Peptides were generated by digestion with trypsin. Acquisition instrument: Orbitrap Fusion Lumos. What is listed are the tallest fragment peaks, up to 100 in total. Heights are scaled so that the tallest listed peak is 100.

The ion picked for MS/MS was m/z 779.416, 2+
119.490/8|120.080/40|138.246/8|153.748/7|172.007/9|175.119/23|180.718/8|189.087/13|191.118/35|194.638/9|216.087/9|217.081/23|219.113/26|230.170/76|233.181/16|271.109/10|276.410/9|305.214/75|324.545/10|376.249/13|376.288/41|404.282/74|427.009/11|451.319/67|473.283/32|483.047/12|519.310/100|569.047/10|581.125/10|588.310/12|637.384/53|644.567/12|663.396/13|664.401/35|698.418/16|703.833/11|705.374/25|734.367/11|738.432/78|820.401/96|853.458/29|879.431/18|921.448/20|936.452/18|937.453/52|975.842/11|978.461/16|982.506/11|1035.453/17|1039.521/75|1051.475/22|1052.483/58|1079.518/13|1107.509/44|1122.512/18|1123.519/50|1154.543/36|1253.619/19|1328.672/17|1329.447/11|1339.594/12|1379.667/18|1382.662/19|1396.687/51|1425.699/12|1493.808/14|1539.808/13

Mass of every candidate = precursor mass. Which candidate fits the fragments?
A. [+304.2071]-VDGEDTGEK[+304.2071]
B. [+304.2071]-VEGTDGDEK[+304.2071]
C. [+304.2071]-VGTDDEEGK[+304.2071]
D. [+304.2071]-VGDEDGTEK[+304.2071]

A ([+304.2071]-VDGEDTGEK[+304.2071]).

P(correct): 99%
Fragment annotation: 451.319 (y1), 637.384 (y3), 738.432 (y4), 853.458 (y5), 982.506 (y6), 1039.521 (y7), 1154.543 (y8), 404.282 (b1), 519.310 (b2), 705.374 (b4), 820.401 (b5), 921.448 (b6), 978.461 (b7), 1107.509 (b8), 376.288 (a1), 1079.518 (a8), 189.087 (internal-DT-CO), 217.081 (internal-DT), 305.214 (cleaved tag)